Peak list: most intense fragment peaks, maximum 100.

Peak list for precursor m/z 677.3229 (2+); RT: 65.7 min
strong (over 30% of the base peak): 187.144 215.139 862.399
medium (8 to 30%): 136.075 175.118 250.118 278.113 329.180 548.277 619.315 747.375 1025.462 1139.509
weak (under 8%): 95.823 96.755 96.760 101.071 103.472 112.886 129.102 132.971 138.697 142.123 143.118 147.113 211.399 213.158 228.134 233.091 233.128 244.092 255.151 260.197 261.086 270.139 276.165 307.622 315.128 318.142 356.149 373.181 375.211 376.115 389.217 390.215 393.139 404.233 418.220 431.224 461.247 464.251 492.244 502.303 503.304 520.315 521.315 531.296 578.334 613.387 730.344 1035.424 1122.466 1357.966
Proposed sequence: TLNYDQASANTR, almost certain, 99%
Modifications: none
Theoretical neutral mass: 1352.6321 Da
Matched intensity: 80%
Bonds covered: 9 of 11
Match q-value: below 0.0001
Observed mass: 1352.631 Da
Residues the ladder does not order: T1-L2, A9-N10
Assignments: 101.071 -> immonium Q, 136.075 -> immonium Y, 175.118 -> y1, 187.144 -> a2, 215.139 -> b2, 228.134 -> internal LN, 244.092 -> internal DQ, 250.118 -> internal NY-CO, 276.165 -> y2, 278.113 -> internal NY, 315.128 -> internal DQA, 329.180 -> b3, 373.181 -> y3-NH3, 393.139 -> internal NYD, 461.247 -> y4, 464.251 -> a4, 492.244 -> b4, 548.277 -> y5, 619.315 -> y6, 730.344 -> y7-NH3, 747.375 -> y7, 862.399 -> y8, 1025.462 -> y9, 1139.509 -> y10

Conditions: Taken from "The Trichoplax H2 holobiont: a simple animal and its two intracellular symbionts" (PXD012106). The biological material was derived from Trichoplax sp. H2. Experimental condition: material: whole animals. The sample was digested using trypsin. Instrument used: Q Exactive. Fragmentation used: HCD.